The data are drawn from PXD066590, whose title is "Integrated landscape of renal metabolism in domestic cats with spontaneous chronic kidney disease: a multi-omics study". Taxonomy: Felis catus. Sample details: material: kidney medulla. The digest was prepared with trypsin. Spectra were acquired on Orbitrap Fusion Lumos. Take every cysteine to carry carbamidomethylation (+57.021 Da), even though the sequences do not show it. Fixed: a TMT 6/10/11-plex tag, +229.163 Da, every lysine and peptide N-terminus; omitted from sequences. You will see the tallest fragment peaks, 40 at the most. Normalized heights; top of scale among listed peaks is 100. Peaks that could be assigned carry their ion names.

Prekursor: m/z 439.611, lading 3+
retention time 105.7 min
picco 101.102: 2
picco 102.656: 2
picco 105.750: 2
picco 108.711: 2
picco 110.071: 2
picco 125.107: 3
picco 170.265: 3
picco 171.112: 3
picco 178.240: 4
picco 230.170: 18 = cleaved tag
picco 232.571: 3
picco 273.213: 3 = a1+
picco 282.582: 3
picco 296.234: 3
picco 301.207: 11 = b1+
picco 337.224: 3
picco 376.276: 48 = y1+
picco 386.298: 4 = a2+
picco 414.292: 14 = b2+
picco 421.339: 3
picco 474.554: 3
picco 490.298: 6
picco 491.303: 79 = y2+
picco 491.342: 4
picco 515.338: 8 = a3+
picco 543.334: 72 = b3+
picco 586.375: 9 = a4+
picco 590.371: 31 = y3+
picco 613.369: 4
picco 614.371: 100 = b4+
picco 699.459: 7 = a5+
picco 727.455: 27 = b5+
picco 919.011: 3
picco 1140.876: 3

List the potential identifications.
  ALEALVDK (confident, 99%)